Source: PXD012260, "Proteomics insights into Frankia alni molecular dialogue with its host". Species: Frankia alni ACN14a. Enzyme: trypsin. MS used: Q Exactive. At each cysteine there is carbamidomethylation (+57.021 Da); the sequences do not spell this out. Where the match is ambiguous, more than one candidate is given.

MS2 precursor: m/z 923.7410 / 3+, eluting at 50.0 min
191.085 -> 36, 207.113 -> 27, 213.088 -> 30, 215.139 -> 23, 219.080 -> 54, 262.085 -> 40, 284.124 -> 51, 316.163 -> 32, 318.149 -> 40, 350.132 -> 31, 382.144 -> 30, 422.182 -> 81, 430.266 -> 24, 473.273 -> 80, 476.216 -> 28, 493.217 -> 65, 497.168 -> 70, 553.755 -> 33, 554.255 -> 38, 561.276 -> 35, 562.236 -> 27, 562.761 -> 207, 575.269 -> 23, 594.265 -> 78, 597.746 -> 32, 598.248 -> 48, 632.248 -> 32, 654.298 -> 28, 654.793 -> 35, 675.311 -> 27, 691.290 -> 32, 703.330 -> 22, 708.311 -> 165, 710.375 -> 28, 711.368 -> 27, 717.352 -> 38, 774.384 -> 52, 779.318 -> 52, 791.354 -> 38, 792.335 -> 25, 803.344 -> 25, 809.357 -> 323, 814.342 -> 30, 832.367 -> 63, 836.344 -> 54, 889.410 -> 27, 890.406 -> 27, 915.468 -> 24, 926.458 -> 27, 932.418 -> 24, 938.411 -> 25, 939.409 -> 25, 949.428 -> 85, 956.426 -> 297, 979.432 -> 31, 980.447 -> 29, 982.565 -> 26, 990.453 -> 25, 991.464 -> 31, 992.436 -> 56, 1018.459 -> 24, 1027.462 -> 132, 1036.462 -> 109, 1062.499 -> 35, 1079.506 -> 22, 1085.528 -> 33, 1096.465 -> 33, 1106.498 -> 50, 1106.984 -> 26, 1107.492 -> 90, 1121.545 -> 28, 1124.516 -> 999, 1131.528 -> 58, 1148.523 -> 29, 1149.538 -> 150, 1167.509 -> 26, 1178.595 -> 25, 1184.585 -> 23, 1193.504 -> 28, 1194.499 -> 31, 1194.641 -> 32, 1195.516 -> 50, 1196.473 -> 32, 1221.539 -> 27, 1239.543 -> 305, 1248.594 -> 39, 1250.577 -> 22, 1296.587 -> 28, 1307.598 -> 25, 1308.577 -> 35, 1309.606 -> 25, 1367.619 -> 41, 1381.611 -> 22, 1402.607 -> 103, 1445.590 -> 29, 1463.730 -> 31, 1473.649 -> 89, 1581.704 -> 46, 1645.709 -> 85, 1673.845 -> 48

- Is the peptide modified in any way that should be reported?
  Yes, report oxidation on M12.

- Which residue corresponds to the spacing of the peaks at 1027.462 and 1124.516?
  gap=97.054; residue=proline (P); residue mass=97.053

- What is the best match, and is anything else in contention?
  SIKTGDDDFGLM(ox)AYDPAFTNTASCR
Probability correct: 0.99

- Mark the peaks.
  y10 at 1124.516; y7 at 809.357; y11 at 1239.543; y8 at 956.426; y10^2+ at 562.761; y6 at 708.311; b11 at 1149.538; y9 at 1027.462; b10 at 1036.462; y12 at 1402.607; y10-NH3 at 1107.492; y13 at 1473.649; b15 at 1645.709; y3 at 422.182; y5 at 594.265; int. M(ox)AYD at 497.168; y4 at 493.217; b8 at 832.367; b11-H2O at 1131.528; int. M(ox)A at 219.080; int. DPA at 284.124; y10-H2O at 1106.498; b15-CH4SO at 1581.704; b13 at 1367.619; int. GLM(ox) at 318.149; y10-NH3^2+ at 554.255; y7-H2O at 791.354; int. M(ox)A-CO at 191.085; y10-H2O^2+ at 553.755; int. PAF at 316.163; y6-NH3 at 691.290; b9 at 979.432; int. AYD at 350.132; int. DP at 213.088; y22^3+ at 814.342; int. M(ox)AY at 382.144; a11 at 1121.545; b12 at 1296.587; y11-H2O at 1221.539; b13-H2O^2+ at 675.311; y8-NH3 at 939.409; y8-H2O at 938.411; y7-NH3 at 792.335; b4 at 430.266; b10-H2O at 1018.459; b11^2+ at 575.269